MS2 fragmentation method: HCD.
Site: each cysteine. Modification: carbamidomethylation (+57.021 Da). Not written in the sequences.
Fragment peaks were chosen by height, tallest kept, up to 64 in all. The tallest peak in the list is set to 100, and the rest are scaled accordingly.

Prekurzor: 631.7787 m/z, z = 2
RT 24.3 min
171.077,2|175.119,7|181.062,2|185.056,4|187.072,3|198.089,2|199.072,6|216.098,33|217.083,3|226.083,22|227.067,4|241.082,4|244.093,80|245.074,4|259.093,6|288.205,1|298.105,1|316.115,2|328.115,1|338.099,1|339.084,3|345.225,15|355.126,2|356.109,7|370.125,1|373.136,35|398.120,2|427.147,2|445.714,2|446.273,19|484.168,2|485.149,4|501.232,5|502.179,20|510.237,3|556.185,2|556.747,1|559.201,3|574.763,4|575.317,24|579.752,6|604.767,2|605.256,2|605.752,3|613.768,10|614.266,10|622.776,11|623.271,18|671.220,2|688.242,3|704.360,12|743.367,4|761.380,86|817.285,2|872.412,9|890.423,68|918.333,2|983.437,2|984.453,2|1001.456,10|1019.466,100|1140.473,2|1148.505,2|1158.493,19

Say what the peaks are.
m/z 175.119: y1
m/z 288.205: y2
m/z 345.225: y3
m/z 446.273: y4
m/z 575.317: y5
m/z 704.360: y6
m/z 761.380: y7
m/z 890.423: y8
m/z 445.714: y8++
m/z 1019.466: y9
m/z 510.237: y9++
m/z 1148.505: y10
m/z 574.763: y10++
m/z 244.093: b2
m/z 373.136: b3
m/z 502.179: b4
m/z 559.201: b5
m/z 688.242: b6
m/z 817.285: b7
m/z 918.333: b8
m/z 743.367: y7-H2O
m/z 872.412: y8-H2O
m/z 1001.456: y9-H2O
m/z 501.232: y9-H2O++
m/z 226.083: b2-H2O
m/z 227.067: b2-NH3
m/z 355.126: b3-H2O
m/z 356.109: b3-NH3
m/z 484.168: b4-H2O
m/z 485.149: b4-NH3
m/z 671.220: b6-NH3
m/z 216.098: a2
m/z 622.776: prec-H2O++
m/z 623.271: prec-NH3++
m/z 187.072: internal EG
m/z 241.082: internal EE-H2O
m/z 259.093: internal EE
m/z 298.105: internal EEG-H2O
m/z 316.115: internal EEG

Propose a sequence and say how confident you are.
NEEEGEETGLR - confident

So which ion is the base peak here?
The peak at m/z 1019.466 is y9: the last 9 residues (EEGEETGLR), charge 1+.

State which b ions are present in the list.
b2, b3, b4, b5, b6, b7 and b8.